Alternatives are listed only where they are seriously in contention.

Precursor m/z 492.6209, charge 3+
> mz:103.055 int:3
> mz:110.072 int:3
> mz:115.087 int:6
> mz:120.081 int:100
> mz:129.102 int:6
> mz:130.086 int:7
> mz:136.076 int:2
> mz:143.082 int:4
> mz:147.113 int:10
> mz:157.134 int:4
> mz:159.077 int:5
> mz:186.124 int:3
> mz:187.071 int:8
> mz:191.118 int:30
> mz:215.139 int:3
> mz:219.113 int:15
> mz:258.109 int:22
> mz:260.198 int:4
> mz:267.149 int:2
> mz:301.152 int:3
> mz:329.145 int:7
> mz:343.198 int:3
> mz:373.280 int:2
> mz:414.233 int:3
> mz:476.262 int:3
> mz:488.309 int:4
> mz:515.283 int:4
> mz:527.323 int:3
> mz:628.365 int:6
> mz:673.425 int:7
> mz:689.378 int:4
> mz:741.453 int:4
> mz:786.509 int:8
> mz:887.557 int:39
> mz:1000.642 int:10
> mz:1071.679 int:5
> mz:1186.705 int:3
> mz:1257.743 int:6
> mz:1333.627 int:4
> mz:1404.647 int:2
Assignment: FAADAITLK(cam)DIIK
Conf.: strong
Modifications: carbamidomethylation on K9
Monoisotopic mass: 1474.8395 Da
Error: +0.9 ppm
Explained intensity: 88%
Bond coverage: 11 of 12
Neutral mass: 1474.841 Da
Marked peaks:
mz,ion
115.09,internal-AA-CO
120.08,immonium F
129.10,y1-H2O
130.09,y1-NH3
143.08,internal-AA
147.11,y1
159.08,internal-AD-CO
187.07,internal-AD
191.12,a2
215.14,internal-IT
219.11,b2
258.11,internal-AAD
260.20,y2
301.15,internal-K(cam)D
329.15,internal-AADA
373.28,y3
414.23,internal-LK(cam)D
488.31,y4
515.28,internal-TLK(cam)D
527.32,internal-LK(cam)DI
673.43,y5
786.51,y6
887.56,y7
1000.64,y8
1071.68,y9
1186.71,y10
1257.74,y11

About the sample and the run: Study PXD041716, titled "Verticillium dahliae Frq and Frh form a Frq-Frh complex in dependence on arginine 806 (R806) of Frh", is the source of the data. The sample under study is from Verticillium dahliae JR2. Sample conditions: strain: JR2; material: mycelium; medium: simulated xylem medium; time: 2 days; extract: GFP pull-down eluate. The protease used was trypsin. Instrument: Q Exactive HF. Charge deconvolution was applied to those fragments whose charge was readable.